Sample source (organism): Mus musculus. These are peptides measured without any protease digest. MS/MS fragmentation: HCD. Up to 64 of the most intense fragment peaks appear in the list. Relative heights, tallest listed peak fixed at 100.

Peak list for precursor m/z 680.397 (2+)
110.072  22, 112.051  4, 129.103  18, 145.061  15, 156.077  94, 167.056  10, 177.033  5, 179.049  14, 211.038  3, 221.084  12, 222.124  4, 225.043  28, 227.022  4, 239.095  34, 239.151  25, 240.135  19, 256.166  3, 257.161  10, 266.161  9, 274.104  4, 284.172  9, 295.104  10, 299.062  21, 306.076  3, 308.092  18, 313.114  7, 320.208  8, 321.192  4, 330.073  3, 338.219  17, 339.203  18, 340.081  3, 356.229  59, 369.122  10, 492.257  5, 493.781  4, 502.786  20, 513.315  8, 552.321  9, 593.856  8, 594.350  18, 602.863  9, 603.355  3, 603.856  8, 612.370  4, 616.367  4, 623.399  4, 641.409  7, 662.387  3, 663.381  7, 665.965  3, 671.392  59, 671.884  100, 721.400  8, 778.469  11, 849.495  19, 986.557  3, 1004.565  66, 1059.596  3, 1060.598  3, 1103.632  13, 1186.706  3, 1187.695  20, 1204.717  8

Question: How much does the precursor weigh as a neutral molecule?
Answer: 1358.779 Da, where the mass equals 2 times (m/z − 1.00728).

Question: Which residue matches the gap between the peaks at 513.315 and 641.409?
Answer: The distance between the peaks is 128.094, which fits the residue mass of lysine (K), 128.095.

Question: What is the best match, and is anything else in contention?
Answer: QKVPEHKTKKH
Probability: 0.99
Close rivals: none

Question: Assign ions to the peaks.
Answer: parent-NH3^2 671.884; y1 156.077; y8 1004.565; b3 356.229; parent-H2O^2 671.392; b2-H2O 239.151; immonium H 110.072; y8^2 502.786; b10-NH3 1187.695; b2-NH3 240.135; b3-NH3 339.203; b10-NH3^2 594.350; b3-H2O 338.219; y9 1103.632; y6 778.469; b2 257.161; y9^2 552.321; y2-H2O 266.161; b10^2 602.863; y2 284.172; int PEHKTK 721.400; b10 1204.717; b10-H2O^2 593.856; y4 513.315; y5 641.409; int PEHK 492.257; y10^2 616.367; y5-H2O 623.399; y8-H2O^2 493.781; b10-H2O 1186.706; b9-NH3+i 1060.598; b9-NH3 1059.596; y8-H2O 986.557

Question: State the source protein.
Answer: Vitamin K epoxide reductase complex subunit 1 (Vkorc1, Q9CRC0), residues 151 to 161; the same sequence is also encoded elsewhere (other genes: 1).

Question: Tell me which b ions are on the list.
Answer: b2, b3 and b10.

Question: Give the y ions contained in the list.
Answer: y1, y2, y4, y5, y6, y8, y9 and y10.

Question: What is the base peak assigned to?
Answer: m/z: 671.884 | Ion: parent-NH3^2 | Description: the whole peptide after loss of ammonia